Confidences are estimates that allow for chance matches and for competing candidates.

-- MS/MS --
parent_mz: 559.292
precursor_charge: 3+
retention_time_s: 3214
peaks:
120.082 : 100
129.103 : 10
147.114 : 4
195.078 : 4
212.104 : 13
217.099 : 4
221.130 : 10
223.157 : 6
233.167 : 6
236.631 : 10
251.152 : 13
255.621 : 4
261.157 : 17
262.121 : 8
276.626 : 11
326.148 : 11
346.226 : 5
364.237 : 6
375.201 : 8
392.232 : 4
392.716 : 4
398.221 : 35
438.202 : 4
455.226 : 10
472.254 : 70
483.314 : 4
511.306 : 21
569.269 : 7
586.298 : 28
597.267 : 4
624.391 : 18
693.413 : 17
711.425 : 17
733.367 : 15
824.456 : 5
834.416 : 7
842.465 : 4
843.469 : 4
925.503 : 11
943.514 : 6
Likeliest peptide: FLHLLSMTFNPNNK, 0.99
Modified residues: none | Elemental formula: C77H118N20O20S | Theoretical neutral mass: 1674.8552 Da | Intensity explained: 87% | Cleavages seen: 10 of 13 | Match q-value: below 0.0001 | Protein match: ubiquitinyl hydrolase 1 (LOC113492721, A0A7E5VD15) | Position in protein: 118-131 | Species: Trichoplusia ni
Fragment ions:
F immonium: 120.08
y1-H2O: 129.10
y1: 147.11
internal NP: 212.10
internal LH-CO: 223.16
a2: 233.17
y4++: 236.63
internal LH: 251.15
internal FN: 262.12
internal NPN: 326.15
internal LHL: 364.24
y3: 375.20
b3: 398.22
y4-NH3: 455.23
y4: 472.25
a4: 483.31
b4: 511.31
y5-NH3: 569.27
y5: 586.30
b5: 624.39
b6-H2O: 693.41
b6: 711.43
y6: 733.37
b7-H2O: 824.46
y7: 834.42
b7: 842.47
b7 M+1: 843.47
b8-H2O: 925.50
b8: 943.51

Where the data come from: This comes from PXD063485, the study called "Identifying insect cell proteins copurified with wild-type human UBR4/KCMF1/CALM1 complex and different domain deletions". Source organism: Trichoplusia ni. Conditions of this sample: strain: High Five cells; material: purified recombinant human UBR4/KCMF1/CALM1 complex with copurified insect proteins; extract: HisTrap affinity and size-exclusion purification. The proteins underwent trypsin digestion. Instrument: Orbitrap Exploris 480, HCD.